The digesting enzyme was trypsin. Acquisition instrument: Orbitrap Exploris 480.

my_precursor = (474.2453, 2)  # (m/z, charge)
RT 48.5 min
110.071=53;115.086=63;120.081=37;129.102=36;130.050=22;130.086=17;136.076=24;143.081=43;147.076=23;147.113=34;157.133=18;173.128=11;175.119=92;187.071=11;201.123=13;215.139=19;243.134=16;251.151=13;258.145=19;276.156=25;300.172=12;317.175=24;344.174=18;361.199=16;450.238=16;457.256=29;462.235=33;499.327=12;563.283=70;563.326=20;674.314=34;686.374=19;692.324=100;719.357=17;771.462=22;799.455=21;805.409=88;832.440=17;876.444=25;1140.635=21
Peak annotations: y1 = 147.113, y2 = 276.156, y3 = 462.235, y4 = 563.283, y5 = 692.324, y6 = 805.409, y7 = 876.444, b2 = 143.081, y1-H2O = 129.102, y1-NH3 = 130.086, y2-H2O = 258.145, y5-H2O = 674.314, a2 = 115.086, int(LE-CO) = 215.139, int(LE) = 243.134
Top hit: AALETWEK
ID confidence: 0.99
Lower-ranked matches: none found
Modified residues: none
Chemical formula: C43H66N10O14
Calculated monoisotopic mass: 946.4760 Da
Share of listed intensity explained: 52%
Bond coverage: 7 of 7
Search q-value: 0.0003
Precursor neutral mass: 946.476 Da
Order not fixed by the main ion series: none